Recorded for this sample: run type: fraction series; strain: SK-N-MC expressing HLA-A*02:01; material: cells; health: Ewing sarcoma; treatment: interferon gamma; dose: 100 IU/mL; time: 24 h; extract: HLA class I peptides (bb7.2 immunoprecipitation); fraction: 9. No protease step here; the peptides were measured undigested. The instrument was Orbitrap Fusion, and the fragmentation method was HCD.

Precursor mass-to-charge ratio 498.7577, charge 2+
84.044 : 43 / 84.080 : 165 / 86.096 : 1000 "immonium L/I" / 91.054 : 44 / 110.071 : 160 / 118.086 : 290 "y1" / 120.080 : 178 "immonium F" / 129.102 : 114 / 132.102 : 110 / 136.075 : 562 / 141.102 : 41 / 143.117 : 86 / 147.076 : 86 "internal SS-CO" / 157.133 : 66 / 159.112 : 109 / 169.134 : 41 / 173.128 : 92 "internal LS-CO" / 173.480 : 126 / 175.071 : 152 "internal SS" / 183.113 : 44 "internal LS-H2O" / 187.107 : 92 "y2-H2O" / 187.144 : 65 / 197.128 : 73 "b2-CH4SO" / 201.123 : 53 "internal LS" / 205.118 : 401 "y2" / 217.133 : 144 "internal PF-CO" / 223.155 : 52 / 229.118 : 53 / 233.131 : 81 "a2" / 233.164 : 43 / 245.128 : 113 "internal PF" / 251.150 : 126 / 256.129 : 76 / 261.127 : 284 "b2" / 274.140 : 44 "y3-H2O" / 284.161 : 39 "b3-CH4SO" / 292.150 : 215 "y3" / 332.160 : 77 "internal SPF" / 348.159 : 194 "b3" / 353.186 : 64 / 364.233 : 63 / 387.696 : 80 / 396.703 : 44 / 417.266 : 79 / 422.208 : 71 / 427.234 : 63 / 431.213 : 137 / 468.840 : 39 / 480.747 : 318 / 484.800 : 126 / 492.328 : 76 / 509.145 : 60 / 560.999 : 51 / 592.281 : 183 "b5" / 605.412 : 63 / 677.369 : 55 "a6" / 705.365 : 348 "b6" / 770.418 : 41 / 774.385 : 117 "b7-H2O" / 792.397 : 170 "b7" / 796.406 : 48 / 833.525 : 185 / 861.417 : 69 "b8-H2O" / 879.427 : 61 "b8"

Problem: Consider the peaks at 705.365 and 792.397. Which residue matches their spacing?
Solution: Here the gap is 87.032, a match for serine (S) with its residue mass of 87.032.

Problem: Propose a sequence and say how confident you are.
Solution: M[Oxidation]LSPFISSV, firm

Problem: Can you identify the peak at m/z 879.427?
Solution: The peak at m/z 879.427 is b8: the first 8 residues (MLSPFISS), charge 1+.